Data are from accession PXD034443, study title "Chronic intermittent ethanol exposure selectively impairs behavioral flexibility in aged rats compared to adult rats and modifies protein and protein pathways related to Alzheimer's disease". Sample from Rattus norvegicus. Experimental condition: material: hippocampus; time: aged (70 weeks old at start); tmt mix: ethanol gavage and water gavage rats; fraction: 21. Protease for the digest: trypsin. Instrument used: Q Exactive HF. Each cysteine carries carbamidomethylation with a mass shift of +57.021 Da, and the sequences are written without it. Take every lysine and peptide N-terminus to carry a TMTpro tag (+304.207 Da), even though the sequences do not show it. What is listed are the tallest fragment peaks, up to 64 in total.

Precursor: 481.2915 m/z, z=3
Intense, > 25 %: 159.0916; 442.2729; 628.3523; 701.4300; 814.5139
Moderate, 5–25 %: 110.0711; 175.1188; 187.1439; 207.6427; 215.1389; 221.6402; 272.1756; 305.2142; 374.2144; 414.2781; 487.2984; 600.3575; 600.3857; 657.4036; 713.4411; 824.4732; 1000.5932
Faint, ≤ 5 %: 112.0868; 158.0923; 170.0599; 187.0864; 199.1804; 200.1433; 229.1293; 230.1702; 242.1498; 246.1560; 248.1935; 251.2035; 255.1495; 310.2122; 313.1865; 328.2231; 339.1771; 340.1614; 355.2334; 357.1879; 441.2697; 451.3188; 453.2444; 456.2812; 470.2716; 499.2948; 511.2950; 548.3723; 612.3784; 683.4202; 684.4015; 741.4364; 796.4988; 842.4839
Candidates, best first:
- HWITIIQAR: very strong
Formula: C61[13C]7H109N17[15N]2O15 | Precursor error: +0.0 ppm | Explained intensity: 91% | Backbone bonds with an ion: 8 of 8 | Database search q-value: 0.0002 | Order not shown by the fragments: none
Peaks accounted for:
175.1188 y1
246.1560 y2
374.2144 y3
487.2984 y4
600.3857 y5
701.4300 y6
814.5139 y7
272.1756 y7^3
1000.5932 y8
442.2729 b1
221.6402 b1^2
628.3523 b2
741.4364 b3
842.4839 b4
158.0923 y1-NH3
229.1293 y2-NH3
357.1879 y3-NH3
470.2716 y4-NH3
683.4202 y6-H2O
684.4015 y6-NH3
796.4988 y7-H2O
824.4732 b4-H2O
414.2781 a1
600.3575 a2
713.4411 a3
187.1439 internal-IT-CO
215.1389 internal-IT
242.1498 internal-IQ
310.2122 internal-ITI-H2O
313.1865 internal-IQA
328.2231 internal-ITI
355.2334 internal-IIQ
456.2812 internal-TIIQ
110.0711 imm H
112.0868 imm R-NH3
159.0916 imm W
305.2142 tag ion